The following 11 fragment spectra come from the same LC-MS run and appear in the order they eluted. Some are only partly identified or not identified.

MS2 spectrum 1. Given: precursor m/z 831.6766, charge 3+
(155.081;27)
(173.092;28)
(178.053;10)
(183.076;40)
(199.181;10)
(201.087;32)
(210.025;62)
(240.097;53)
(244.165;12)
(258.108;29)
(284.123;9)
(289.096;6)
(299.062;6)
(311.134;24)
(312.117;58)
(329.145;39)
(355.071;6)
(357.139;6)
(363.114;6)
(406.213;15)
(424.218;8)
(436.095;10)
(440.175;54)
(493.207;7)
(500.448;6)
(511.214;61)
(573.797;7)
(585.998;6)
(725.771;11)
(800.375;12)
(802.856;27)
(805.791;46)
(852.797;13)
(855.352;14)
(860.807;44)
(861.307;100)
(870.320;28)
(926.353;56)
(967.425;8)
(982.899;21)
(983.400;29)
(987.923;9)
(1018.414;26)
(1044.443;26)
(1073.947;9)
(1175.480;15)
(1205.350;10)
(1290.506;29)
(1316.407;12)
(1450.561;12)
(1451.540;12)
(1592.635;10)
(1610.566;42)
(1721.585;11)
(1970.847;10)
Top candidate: EAEQALLQC[Carbamidomethyl]C[Carbamidomethyl]DMEDH[Carbamidomethyl]AEC[Carbamidomethyl]VK
Match probability: 70%
Ions assigned:
| m/z | ion |
|---|---|
| 173.092 | a2 |
| 183.076 | b2-H2O |
| 201.087 | b2 |
| 240.097 | int(EQ-H2O) |
| 258.108 | int(EQ) |
| 289.096 | int(QC[Carbamidomethyl]) |
| 311.134 | int(AEQ-H2O) |
| 312.117 | b3-H2O |
| 329.145 | int(AEQ) |
| 406.213 | y3 |
| 436.095 | int(C[Carbamidomethyl]C[Carbamidomethyl]D) |
| 440.175 | b4-H2O |
| 511.214 | b5-H2O |
| 725.771 | y11 2+ |
| 800.375 | y6 |
| 805.791 | y12 2+ |
| 860.807 | y13-H2O 2+ |
| 861.307 | y13-NH3 2+ |
| 926.353 | y14 2+ |
| 982.899 | y15 2+ |
| 983.400 | y15 2+ iso1 |
| 1018.414 | y16 2+ |
| 1044.443 | y8 |
| 1073.947 | y17-NH3 2+ |
| 1175.480 | y9 |
| 1290.506 | y10 |
| 1450.561 | y11 |
| 1610.566 | y12 |
| 1721.585 | y13-NH3 |

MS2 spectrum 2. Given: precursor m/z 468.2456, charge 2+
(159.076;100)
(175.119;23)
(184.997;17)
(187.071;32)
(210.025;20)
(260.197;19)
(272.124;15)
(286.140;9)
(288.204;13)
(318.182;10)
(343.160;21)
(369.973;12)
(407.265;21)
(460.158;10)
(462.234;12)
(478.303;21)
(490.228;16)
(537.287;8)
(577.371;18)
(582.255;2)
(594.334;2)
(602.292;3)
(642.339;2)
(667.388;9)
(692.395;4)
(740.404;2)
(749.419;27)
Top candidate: DAGDVAFIK
Match probability: 99%
Formula: C42H66N10O14
Mass error: +0.7 ppm
Matched intensity: 66%
Residues the ladder does not order: D1-A2, I8-K9
Ions assigned:
| m/z | ion |
|---|---|
| 159.076 | a2 |
| 187.071 | b2 |
| 260.197 | y2 |
| 272.124 | int(GDV) |
| 286.140 | int(DVA) |
| 318.182 | int(VAF) |
| 343.160 | int(AGDV) |
| 407.265 | y3 |
| 478.303 | y4 |
| 577.371 | y5 |
| 692.395 | y6 |
| 749.419 | y7 |

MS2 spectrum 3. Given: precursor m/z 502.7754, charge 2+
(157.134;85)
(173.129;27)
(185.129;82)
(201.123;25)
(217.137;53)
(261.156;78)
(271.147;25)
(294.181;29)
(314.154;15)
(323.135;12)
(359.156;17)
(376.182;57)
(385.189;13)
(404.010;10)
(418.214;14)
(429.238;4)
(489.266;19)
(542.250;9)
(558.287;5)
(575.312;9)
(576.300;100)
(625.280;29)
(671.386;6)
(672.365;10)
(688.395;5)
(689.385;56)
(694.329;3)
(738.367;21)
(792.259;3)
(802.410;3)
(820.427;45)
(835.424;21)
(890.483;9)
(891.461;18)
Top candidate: LAMLSIN[Deamidated]NK
Match probability: 90%
Other candidates: LAMLSINN[Deamidated]K 5%
The site of the modification is ambiguous.
Formula: C43H77N11O14S
Mass error: -1.0 ppm
Matched intensity: 68%
Protein: Alpha-2-HS-glycoprotein 1 (ahsg1, A0A1S3KKE9)
Residues: 47-55
Residues the ladder does not order: N8-K9
Ions assigned (best match):
| m/z | ion |
|---|---|
| 157.134 | a2 |
| 173.129 | int(LS-CO) |
| 185.129 | b2 |
| 201.123 | int(LS) |
| 261.156 | y2 |
| 359.156 | y3-NH3 |
| 376.182 | y3 |
| 429.238 | int(LSIN[Deamidated]) |
| 489.266 | y4 |
| 558.287 | y5-H2O |
| 576.300 | y5 |
| 689.385 | y6 |
| 802.410 | y7-H2O |
| 820.427 | y7 |
| 891.461 | y8 |

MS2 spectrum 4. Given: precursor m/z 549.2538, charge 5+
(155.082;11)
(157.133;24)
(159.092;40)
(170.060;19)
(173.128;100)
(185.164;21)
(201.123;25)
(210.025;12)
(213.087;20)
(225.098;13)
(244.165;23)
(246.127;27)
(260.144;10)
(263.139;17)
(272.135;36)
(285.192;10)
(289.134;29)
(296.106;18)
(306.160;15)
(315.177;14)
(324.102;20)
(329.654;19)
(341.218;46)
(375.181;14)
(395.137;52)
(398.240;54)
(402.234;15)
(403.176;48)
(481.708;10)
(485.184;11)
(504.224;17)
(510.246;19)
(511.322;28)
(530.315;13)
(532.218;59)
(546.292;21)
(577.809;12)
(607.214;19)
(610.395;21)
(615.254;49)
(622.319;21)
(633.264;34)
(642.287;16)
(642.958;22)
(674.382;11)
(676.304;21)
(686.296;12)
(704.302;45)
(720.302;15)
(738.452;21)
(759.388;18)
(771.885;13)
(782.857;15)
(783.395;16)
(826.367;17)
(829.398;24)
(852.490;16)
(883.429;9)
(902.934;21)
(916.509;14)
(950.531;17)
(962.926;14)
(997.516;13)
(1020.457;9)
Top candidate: RDMETALC[Carbamidomethyl]LSHDFFC[Carbamidomethyl]VHSEMKK selected as M+1
Match probability: 90%
Formula: C116H181N33O36S4
Matched intensity: 30%
Residues the ladder does not order: R1-D2, C8-L9, H11-V16, S18-K22
Ions assigned:
| m/z | ion |
|---|---|
| 272.135 | b2 |
| 375.181 | a3 |
| 403.176 | b3 |
| 485.184 | int(HSEM) |
| 504.224 | a4 |
| 532.218 | b4 |
| 615.254 | b5-H2O |
| 622.319 | y5 |
| 633.264 | b5 |
| 642.287 | y15 3+ |
| 676.304 | a6 |
| 686.296 | b6-H2O |
| 704.302 | b6 |
| 759.388 | y6 |
| 782.857 | y12 2+ |
| 826.367 | y13 2+ |
| 962.926 | y15 2+ |

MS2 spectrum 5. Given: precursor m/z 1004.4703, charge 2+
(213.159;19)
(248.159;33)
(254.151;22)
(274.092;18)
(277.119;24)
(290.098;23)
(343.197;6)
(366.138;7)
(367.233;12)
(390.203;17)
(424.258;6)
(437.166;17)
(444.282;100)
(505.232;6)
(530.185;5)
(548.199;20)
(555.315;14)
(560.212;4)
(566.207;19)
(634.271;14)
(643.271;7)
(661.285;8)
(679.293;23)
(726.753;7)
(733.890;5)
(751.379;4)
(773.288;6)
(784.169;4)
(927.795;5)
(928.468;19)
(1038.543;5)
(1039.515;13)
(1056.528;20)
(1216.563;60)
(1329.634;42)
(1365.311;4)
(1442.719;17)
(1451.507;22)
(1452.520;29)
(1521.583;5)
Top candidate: SSDFELLC[Carbamidomethyl]QD[Dehydrated]GTTQPVTK
Match probability: 60%
Other candidates: SSDFELLC[Carbamidomethyl]QDGT[Dehydrated]TQPVTK 15%; SSDFELLC[Carbamidomethyl]QDGTT[Dehydrated]QPVTK 15%
The site of the modification is ambiguous.
Ions assigned (best match):
| m/z | ion |
|---|---|
| 248.159 | y2 |
| 277.119 | int(FE) |
| 290.098 | b3 |
| 390.203 | int(FEL) |
| 437.166 | b4 |
| 444.282 | y4 |
| 505.232 | int(DFEL) |
| 548.199 | b5-H2O |
| 555.315 | y5-NH3 |
| 566.207 | b5 |
| 661.285 | b6-H2O |
| 679.293 | b6 |
| 928.468 | y9 |
| 1039.515 | y10-NH3 |
| 1056.528 | y10 |
| 1216.563 | y11 |
| 1329.634 | y12 |
| 1442.719 | y13 |

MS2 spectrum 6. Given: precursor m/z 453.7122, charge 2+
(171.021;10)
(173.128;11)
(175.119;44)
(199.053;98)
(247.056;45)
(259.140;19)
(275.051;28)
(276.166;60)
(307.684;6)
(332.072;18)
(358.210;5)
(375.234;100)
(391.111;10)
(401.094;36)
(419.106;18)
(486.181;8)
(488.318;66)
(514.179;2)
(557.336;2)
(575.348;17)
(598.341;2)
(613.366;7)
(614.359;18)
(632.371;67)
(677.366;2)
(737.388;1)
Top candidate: C[Pyro-carbamidomethyl]MGSLVTR
Match probability: 75%
Ions assigned:
| m/z | ion |
|---|---|
| 175.119 | y1 |
| 247.056 | a2 |
| 259.140 | y2-NH3 |
| 275.051 | b2 |
| 276.166 | y2 |
| 307.684 | y6-H2O 2+ |
| 332.072 | b3 |
| 358.210 | y3-NH3 |
| 375.234 | y3 |
| 391.111 | a4 |
| 401.094 | b4-H2O |
| 419.106 | b4 |
| 488.318 | y4 |
| 514.179 | b5-H2O |
| 557.336 | y5-H2O |
| 575.348 | y5 |
| 614.359 | y6-H2O |
| 632.371 | y6 |

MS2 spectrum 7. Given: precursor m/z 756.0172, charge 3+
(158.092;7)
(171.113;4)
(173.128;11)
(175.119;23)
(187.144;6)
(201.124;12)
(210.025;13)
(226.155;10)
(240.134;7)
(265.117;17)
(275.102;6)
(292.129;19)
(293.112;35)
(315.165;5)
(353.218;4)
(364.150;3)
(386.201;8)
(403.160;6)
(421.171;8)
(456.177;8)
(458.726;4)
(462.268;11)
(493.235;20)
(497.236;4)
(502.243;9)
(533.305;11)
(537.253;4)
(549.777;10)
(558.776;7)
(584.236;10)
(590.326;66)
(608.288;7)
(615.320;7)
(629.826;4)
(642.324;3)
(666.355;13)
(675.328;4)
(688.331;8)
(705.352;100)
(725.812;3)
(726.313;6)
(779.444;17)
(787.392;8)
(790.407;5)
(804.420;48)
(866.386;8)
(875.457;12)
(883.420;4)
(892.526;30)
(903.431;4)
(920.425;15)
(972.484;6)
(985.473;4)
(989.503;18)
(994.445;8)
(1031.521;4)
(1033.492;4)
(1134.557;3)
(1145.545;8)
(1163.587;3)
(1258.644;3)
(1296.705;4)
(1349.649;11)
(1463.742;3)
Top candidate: YEYQYEAESLNAVN[Deamidated]GASSLR selected as M+1
Match probability: 90%
Formula: C98H145N25O37
Matched intensity: 62%
Protein: Apolipoprotein B-100 isoform X1 (apobb.1, A0A1S3M8X5)
Residues: 43-62
Residues the ladder does not order: Y1-E2, Y5-L10, S17-L19
Ions assigned:
| m/z | ion |
|---|---|
| 158.092 | y1-NH3 |
| 171.113 | int(AV) |
| 173.128 | int(SL-CO) |
| 175.119 | y1 |
| 201.124 | int(SL) |
| 265.117 | a2 |
| 275.102 | b2-H2O |
| 292.129 | int(YQ) |
| 293.112 | b2 |
| 315.165 | int(SLN) |
| 364.150 | int(YEA) |
| 386.201 | int(SLNA) |
| 403.160 | int(EYQ-H2O) |
| 421.171 | int(EYQ) |
| 456.177 | b3 |
| 462.268 | y4 |
| 533.305 | y5 |
| 584.236 | b4 |
| 590.326 | y6 |
| 688.331 | y7-NH3 |
| 705.352 | y7 |
| 787.392 | y8-NH3 |
| 804.420 | y8 |
| 875.457 | y9 |
| 972.484 | y10-NH3 |
| 989.503 | y10 |

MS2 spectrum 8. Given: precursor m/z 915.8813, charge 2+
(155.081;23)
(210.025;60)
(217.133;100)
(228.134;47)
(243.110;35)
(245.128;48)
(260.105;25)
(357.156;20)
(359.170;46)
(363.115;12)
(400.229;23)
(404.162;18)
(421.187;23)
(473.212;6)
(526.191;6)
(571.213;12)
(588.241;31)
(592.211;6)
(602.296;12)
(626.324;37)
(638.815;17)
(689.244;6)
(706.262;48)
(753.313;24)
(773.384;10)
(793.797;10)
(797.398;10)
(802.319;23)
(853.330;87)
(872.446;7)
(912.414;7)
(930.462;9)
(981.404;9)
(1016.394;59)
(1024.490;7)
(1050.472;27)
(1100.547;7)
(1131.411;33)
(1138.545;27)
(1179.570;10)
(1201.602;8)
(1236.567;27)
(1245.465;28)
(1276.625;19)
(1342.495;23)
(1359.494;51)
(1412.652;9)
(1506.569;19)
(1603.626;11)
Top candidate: INPFNNDYFN[Ammonia-loss]GMC[Carbamidomethyl]NK
Match probability: 35%
Other candidates: INPFNNDYFNGMC[Carbamidomethyl]N[Ammonia-loss]K 30%
The site of the modification is ambiguous.
Ions assigned (best match):
| m/z | ion |
|---|---|
| 217.133 | int(PF-CO) |
| 228.134 | b2 |
| 245.128 | int(PF) |
| 359.170 | int(NPF) |
| 404.162 | y3-NH3 |
| 421.187 | y3 |
| 473.212 | int(NPFN) |
| 588.241 | int(PFNND) |
| 689.244 | y6-NH3 |
| 706.262 | y6 |
| 793.797 | y13-NH3 2+ |
| 802.319 | y13 2+ |
| 853.330 | y7 |
| 1016.394 | y8 |
| 1131.411 | y9 |
| 1245.465 | y10 |
| 1359.494 | y11 |
| 1506.569 | y12 |
| 1603.626 | y13 |

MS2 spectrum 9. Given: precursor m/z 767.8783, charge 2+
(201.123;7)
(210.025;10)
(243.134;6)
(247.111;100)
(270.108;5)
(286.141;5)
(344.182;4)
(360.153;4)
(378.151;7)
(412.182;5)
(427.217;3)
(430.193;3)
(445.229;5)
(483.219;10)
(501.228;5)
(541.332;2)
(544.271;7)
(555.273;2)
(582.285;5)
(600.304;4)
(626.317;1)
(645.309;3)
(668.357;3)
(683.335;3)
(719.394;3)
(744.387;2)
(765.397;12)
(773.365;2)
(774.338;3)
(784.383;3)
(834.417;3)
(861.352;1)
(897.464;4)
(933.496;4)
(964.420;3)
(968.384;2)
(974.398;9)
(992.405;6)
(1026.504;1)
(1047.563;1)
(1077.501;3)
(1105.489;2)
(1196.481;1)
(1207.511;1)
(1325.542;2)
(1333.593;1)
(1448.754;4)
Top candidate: GTEAAAVTTIEIMPM
Match probability: 90%
Formula: C65H111N15O23S2
Mass error: +0.1 ppm
Matched intensity: 63%
Protein: Alpha-1-antitrypsin homolog (LOC106608112, A0A1S3SAE4)
Residues: 376-390
Residues the ladder does not order: G1-A5, T9-I12, P14-M15
Ions assigned:
| m/z | ion |
|---|---|
| 201.123 | int(VT) |
| 243.134 | int(IE) |
| 247.111 | y2 |
| 270.108 | b3-H2O |
| 344.182 | int(TIE) |
| 378.151 | y3 |
| 412.182 | b5-H2O |
| 430.193 | b5 |
| 445.229 | int(TTIE) |
| 483.219 | b6-H2O |
| 501.228 | b6 |
| 582.285 | b7-H2O |
| 600.304 | b7 |
| 683.335 | b8-H2O |
| 784.383 | b9-H2O |
| 834.417 | y7 |
| 897.464 | b10-H2O |
| 1026.504 | b11-H2O |

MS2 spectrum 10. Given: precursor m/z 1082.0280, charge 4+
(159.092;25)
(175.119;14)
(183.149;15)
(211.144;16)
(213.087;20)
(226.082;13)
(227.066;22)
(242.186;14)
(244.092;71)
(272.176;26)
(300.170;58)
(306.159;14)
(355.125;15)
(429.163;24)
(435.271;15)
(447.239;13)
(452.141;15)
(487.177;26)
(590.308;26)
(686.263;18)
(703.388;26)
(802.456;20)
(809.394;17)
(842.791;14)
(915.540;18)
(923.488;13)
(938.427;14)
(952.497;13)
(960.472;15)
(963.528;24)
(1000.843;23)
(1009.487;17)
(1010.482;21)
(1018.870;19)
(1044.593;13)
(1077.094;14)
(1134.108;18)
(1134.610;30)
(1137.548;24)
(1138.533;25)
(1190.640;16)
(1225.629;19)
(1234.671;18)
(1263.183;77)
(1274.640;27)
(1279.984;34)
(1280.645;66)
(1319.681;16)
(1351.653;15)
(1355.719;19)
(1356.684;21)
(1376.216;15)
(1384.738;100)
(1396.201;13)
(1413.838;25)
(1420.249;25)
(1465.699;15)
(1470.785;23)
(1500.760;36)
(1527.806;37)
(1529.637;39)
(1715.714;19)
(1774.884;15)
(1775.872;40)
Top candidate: DQGADPDTDQEVNTAGWGSLN[Deamidated]NLGSRPDKLQELVIAVMNR
Match probability: 80%
Other candidates: DQGADPDTDQEVNTAGWGSLNN[Deamidated]LGSRPDKLQELVIAVMNR 10%
The site of the modification is ambiguous.
Protein: trypsin (LOC101448046, M4V2E4)
Residues: 102-141
Ions assigned (best match):
| m/z | ion |
|---|---|
| 159.092 | immonium W |
| 175.119 | y1 |
| 213.087 | int(DP) |
| 226.082 | b2-H2O |
| 227.066 | b2-NH3 |
| 242.186 | int(KL) |
| 244.092 | b2 |
| 355.125 | b4-NH3 |
| 429.163 | int(DPDT) |
| 487.177 | b5 |
| 590.308 | y5 |
| 686.263 | int(PDTDQE) |
| 703.388 | y6 |
| 802.456 | y7 |
| 915.540 | y8 |
| 923.488 | y25 3+ |
| 963.528 | y17 2+ |
| 1018.870 | y28 3+ |
| 1044.593 | y9 |
| 1077.094 | y19 2+ |
| 1134.610 | y20 2+ |
| 1234.671 | y22 2+ |
| 1263.183 | y23 2+ |
| 1376.216 | y25-NH3 2+ |
| 1384.738 | y25 2+ |
| 1413.838 | y12 |
| 1420.249 | y26 2+ |
| 1470.785 | y27 2+ |
| 1527.806 | y28 2+ |

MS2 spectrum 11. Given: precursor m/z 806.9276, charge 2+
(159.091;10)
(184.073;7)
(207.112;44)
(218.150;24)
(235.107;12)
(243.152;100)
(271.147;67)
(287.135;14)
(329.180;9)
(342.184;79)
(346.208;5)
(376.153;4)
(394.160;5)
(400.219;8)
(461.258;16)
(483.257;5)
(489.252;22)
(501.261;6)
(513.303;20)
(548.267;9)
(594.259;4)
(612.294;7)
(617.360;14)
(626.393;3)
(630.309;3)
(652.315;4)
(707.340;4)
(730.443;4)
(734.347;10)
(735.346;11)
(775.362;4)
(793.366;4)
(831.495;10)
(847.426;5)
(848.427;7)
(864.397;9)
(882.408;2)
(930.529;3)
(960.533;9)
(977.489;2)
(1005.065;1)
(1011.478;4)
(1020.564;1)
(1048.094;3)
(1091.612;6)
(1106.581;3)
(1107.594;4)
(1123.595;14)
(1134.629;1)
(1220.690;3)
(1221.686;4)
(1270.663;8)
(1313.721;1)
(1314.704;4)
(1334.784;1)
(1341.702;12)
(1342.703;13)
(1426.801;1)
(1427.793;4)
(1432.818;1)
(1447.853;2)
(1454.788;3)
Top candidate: no reliable match

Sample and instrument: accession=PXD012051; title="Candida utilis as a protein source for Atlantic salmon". Sample origin: Salmo salar. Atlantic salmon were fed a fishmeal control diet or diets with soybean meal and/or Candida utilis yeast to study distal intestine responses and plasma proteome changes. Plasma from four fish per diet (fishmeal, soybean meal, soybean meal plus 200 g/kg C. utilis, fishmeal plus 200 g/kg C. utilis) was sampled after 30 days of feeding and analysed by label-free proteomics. Sample conditions: material: blood plasma. Proteolytic enzyme: trypsin. These spectra were measured on Q Exactive.